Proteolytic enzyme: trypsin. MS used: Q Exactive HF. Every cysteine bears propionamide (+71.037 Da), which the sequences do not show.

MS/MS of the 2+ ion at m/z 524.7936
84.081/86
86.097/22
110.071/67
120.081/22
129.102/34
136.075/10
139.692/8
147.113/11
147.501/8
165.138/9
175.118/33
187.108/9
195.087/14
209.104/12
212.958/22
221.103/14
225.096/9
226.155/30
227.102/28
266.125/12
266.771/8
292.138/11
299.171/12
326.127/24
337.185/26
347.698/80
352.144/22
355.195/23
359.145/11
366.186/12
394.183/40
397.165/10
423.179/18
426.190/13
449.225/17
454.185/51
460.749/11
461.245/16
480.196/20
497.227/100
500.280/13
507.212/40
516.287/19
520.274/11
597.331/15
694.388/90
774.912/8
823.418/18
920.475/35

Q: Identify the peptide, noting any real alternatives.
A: KPEPPPLDR (confident)

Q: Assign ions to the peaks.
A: {"y6": 694.388, "immonium K-NH3": 84.081, "y6++": 347.698, "y8": 920.475, "y1": 175.118, "b2": 226.155, "b3-H2O": 337.185, "b3": 355.195, "immonium L/I": 86.097, "precursor-NH3++": 516.287, "y7": 823.418, "y5": 597.331, "y4": 500.280, "y5++": 299.171, "y8++": 460.749, "internal-PPPLD": 520.274}

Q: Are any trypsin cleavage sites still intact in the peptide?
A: No missed sites.